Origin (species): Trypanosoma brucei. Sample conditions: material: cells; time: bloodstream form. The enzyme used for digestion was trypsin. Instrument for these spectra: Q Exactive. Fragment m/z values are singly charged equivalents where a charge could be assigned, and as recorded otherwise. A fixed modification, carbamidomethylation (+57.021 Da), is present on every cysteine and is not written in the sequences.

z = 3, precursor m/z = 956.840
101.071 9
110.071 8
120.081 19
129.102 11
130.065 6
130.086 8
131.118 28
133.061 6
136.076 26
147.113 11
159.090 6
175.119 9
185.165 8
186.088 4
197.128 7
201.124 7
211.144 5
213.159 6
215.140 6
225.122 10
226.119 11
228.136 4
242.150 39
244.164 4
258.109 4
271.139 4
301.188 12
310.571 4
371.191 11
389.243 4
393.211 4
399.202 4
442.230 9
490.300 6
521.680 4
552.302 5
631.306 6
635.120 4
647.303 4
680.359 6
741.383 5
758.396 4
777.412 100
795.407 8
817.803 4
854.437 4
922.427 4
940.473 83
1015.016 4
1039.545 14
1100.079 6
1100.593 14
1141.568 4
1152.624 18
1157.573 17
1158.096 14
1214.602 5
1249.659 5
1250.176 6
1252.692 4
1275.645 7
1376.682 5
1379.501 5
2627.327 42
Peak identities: {"y7": 777.412, "y8": 940.473, "y23": 2627.327, "b2": 242.150, "imm. Y": 136.076, "y10": 1152.624, "y9": 1039.545, "y1-H2O": 129.102, "y1": 147.113, "PGA internal": 226.119, "b3": 371.191, "b2-NH3": 225.122, "imm. Q": 101.071, "b4": 442.230, "LV-CO internal": 185.165, "y1-NH3": 130.086, "VT internal": 201.124, "PGAYLE internal": 631.306, "y19 2+": 1100.079, "LV internal": 213.159, "y6": 680.359, "b7": 741.383, "y22 2+": 1249.659, "y4": 552.302, "y17 2+": 1015.016, "QE internal": 258.109, "y3": 389.243}
Suggested sequence: LQEALDAVTYREDLVIVYPGAYLEK
How sure: 99%
PTMs: none; Theoretical neutral mass: 2867.4957 Da; Bond coverage: 14 of 24; Organism: Trypanosoma brucei; Order not shown by the fragments: L1-Q2, L5-D6, T9-V15, G20-A21, L23-E24